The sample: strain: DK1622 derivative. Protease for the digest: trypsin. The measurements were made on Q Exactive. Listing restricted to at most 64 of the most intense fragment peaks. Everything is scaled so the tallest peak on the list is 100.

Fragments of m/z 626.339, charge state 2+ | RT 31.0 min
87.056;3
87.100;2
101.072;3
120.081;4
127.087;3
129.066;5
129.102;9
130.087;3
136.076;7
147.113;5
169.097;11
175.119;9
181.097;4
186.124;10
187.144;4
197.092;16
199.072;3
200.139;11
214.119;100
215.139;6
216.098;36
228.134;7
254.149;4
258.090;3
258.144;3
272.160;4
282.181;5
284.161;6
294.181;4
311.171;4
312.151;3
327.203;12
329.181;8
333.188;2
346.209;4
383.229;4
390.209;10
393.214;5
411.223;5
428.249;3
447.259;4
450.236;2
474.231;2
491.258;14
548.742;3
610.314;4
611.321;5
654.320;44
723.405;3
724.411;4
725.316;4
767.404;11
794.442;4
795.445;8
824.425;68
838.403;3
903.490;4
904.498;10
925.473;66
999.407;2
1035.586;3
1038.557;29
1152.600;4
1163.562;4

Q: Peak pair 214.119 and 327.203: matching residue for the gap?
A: That is a gap of 113.084, so it matches leucine or isoleucine (L/I) (residue mass 113.084).

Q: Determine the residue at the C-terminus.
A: Arginine (R).

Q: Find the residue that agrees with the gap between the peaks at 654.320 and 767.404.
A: Delta = 113.084; match: leucine or isoleucine (L/I) (residue mass 113.084).

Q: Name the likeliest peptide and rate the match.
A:
  VNLTGIYTGGTR, probability 99%

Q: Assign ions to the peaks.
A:
ion	m/z
y1 +R	175.119
y3 +GT	333.188
y4 +G	390.209
y5 +T	491.258
y6 +Y	654.320
y7 +I	767.404
y8 +G	824.425
y9 +T	925.473
y10 +L	1038.557
y11 +N	1152.600
b2 +VN	214.119
b3 +L	327.203
b4 +T	428.249
y5-NH3	474.231
b2-NH3	197.092
b4-NH3	411.223
a2	186.124
LT-CO internal	187.144
NL-CO internal	200.139
LT internal	215.139
TGG internal	216.098
NL internal	228.134
LTG-H2O internal	254.149
LTG internal	272.160
NLT-H2O internal	311.171
NLT internal	329.181
Imm-N	87.056
Imm-Y	136.076

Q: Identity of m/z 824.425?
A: Identity of m/z 824.425: y8 - the last 8 residues (GIYTGGTR), charge 1+.

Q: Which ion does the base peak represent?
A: The annotation at m/z 214.119 is b2, which stands for the first 2 residues (VN), charge 1+.

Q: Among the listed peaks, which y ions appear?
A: y1, y3, y4, y5, y6, y7, y8, y9, y10 and y11.